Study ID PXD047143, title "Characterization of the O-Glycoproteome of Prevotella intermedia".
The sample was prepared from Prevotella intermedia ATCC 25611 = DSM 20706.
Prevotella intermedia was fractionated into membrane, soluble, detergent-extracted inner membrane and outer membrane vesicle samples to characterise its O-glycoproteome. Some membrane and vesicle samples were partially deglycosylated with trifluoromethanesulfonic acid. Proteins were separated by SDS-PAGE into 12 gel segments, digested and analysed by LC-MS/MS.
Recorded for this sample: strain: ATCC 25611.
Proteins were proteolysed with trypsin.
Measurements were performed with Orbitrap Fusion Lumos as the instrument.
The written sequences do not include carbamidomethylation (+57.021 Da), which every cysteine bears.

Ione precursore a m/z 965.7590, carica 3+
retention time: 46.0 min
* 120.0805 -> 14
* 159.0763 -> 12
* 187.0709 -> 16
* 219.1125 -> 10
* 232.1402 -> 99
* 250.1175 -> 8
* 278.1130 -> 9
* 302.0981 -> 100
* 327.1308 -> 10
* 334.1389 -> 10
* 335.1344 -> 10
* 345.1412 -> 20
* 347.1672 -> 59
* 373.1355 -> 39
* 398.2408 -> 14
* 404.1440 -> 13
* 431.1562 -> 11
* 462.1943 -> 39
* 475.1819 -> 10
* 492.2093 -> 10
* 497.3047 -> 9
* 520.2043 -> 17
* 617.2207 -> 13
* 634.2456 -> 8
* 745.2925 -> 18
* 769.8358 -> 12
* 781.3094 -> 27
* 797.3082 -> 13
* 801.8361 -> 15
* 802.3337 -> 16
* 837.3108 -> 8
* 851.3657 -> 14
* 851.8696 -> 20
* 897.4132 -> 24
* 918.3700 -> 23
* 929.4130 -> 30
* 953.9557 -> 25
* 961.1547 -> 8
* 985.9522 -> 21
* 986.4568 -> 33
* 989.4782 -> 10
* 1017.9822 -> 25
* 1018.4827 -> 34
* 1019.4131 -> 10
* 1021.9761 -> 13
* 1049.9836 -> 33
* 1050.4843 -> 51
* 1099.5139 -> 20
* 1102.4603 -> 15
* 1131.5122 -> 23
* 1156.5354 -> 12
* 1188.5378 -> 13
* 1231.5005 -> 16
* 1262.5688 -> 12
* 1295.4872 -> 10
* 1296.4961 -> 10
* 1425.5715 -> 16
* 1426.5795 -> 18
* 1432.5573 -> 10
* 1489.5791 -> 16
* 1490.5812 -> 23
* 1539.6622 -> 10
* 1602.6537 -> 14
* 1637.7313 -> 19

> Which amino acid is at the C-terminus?
R (arginine).

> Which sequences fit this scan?
ADDAFNYGAIGVVIGHEM[+15.9949]THGFDDN[+0.9840]GR 0.98

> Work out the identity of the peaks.
232.1402,y2
347.1672,y3
462.1943,y4
781.3094,y7
918.3700,y8
1019.4131,y9
1295.4872,y11
1432.5573,y12
1489.5791,y13
745.2925,y13++
1602.6537,y14
801.8361,y14++
851.3657,y15++
929.4130,y17++
985.9522,y18++
1049.9836,y20++
1131.5122,y21++
1188.5378,y22++
187.0709,b2
302.0981,b3
373.1355,b4
520.2043,b5
634.2456,b6
797.3082,b7
1102.4603,y10-CH4SO
1231.5005,y11-CH4SO
1425.5715,y13-CH4SO
769.8358,y14-CH4SO++
1637.7313,y15-CH4SO
897.4132,y17-CH4SO++
953.9557,y18-CH4SO++
1017.9822,y20-CH4SO++
1099.5139,y21-CH4SO++
1156.5354,y22-CH4SO++
617.2207,b6-NH3
837.3108,b8-NH3
159.0763,a2
345.1412,a4
492.2093,a5
219.1125,int(AF)
250.1175,int(NY-CO)
278.1130,int(NY)
334.1389,int(DAF)
335.1344,int(NYG)
120.0805,immonium F
802.3337,y14++ M+1
851.8696,y15++ M+1
986.4568,y18++ M+1
1018.4827,y20-CH4SO++ M+1
1050.4843,y20++ M+1
1296.4961,y11 M+1
1426.5795,y13-CH4SO M+1
1490.5812,y13 M+1

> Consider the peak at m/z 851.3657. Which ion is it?
mz=851.3657; ion=y15++; description=the last 15 residues (VIGHEMTHGFDDNGR), charge 2+